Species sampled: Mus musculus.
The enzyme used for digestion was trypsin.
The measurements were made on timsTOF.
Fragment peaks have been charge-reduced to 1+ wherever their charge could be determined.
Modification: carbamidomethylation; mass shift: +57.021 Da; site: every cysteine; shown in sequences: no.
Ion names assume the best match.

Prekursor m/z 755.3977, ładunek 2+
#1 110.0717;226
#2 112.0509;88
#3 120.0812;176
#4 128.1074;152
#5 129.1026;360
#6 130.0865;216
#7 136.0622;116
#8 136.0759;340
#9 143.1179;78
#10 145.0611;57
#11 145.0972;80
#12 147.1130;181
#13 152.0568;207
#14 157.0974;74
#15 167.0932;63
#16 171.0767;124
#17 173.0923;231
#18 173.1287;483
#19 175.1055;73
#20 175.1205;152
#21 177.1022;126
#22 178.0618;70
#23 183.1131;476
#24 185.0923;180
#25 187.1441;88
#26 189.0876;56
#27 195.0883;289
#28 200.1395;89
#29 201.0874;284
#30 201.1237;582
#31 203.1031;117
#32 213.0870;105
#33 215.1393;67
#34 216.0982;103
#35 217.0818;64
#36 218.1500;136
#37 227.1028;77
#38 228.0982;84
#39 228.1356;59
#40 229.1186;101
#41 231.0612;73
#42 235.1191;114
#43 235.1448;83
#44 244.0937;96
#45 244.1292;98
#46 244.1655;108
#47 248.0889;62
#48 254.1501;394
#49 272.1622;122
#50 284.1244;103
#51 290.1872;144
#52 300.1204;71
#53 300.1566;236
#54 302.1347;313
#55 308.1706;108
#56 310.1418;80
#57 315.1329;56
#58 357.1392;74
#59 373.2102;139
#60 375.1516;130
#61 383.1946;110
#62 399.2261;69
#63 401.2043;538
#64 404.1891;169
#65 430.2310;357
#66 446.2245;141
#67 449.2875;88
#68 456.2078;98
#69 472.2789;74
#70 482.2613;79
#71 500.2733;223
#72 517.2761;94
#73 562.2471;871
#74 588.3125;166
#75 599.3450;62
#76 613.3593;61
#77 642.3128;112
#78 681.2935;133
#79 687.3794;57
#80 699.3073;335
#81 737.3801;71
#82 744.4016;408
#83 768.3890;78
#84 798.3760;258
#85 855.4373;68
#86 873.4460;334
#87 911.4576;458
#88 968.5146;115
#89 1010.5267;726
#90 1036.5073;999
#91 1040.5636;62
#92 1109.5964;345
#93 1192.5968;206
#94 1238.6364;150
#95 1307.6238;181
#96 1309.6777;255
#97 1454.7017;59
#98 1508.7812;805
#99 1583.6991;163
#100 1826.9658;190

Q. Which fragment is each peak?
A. [(110.0717, "H immonium"), (173.1287, "a2"), (183.1131, "b2-H2O"), (189.0876, "y2-H2O"), (201.1237, "b2"), (244.1655, "a3"), (254.1501, "b3-H2O"), (272.1622, "b3"), (284.1244, "int TAE-H2O"), (300.1566, "int AEV"), (302.1347, "int TAE"), (373.2102, "a4"), (383.1946, "b4-H2O"), (399.2261, "int AEVV"), (401.2043, "b4"), (449.2875, "int VLVH"), (472.2789, "a5"), (482.2613, "b5-H2O"), (500.2733, "b5"), (562.2471, "y7"), (599.3450, "b6"), (681.2935, "y8-H2O"), (699.3073, "y8"), (798.3760, "y9"), (911.4576, "y10"), (1010.5267, "y11"), (1109.5964, "y12"), (1238.6364, "y13"), (1309.6777, "y14")]

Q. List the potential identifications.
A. VTAEVVLVHPGGGSTS (prob. 99%)

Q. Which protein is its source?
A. Dolichyl-diphosphooligosaccharide--protein glycosyltransferase subunit 1 (Rpn1, Q91YQ5), residues 50 to 65.

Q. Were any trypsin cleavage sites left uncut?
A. Count: 0.

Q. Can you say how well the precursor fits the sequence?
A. That is an error of -1.7 ppm, since the calculated m/z is 755.3990.